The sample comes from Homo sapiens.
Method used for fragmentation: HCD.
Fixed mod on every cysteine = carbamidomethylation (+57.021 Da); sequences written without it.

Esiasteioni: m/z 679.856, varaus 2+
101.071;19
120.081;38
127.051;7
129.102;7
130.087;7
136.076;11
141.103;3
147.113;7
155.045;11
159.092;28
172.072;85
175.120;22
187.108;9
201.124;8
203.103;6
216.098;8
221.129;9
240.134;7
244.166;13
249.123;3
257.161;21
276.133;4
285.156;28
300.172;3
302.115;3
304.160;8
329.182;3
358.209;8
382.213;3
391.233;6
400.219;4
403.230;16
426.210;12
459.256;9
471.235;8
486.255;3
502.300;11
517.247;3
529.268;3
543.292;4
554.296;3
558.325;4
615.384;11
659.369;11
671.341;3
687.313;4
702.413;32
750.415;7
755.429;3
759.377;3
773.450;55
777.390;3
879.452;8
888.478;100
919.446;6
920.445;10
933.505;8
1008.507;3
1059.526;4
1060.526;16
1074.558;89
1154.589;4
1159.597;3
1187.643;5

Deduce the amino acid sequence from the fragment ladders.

In neutral form, the 2+ precursor at m/z 679.856 has a mass of 1357.697 Da.

In the y series, reading runs from the C-terminus and begins at water plus a proton (19.018):
y1 175.120: +156.102 = R
y2 304.160: +129.040 = E
y3 403.230: +99.070 = V
y4 502.300: +99.070 = V
y5 615.384: +113.084 = L/I
y6 702.413: +87.029 = S
y7 773.450: +71.037 = A
y8 888.478: +115.028 = D
y9 1074.558: +186.080 = W
y10 1187.643: +113.085 = L/I
From the final y ion to the whole peptide (MH+): 171.06 = tentatively G + N, order unknown

b series | from N-terminus | start H+ (1.007):
b2 172.072: +171.065 = tentatively G + N, order unknown
b3 285.156: +113.084 = L/I
b4 471.235: +186.079 = W

Putting the steps together: <gap 171.065>LWDASLVVER. This is not a full sequence. L is written for L/I.

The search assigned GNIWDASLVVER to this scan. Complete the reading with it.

Gap 171.065 -> GN (171.064)
Whole peptide: calculated 1357.699 Da, measured 1357.697.

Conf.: confident, 99%
Explained peaks:
155.045 b2-NH3
159.092 imm W
172.072 b2
175.120 y1
201.124 SL internal
257.161 a3
285.156 b3
300.172 IW internal
302.115 WD internal
304.160 y2
403.230 y3
471.235 b4
502.300 y4
529.268 y9-NH3++
615.384 y5
671.341 p-NH3++
702.413 y6
773.450 y7
888.478 y8
1074.558 y9
1187.643 y10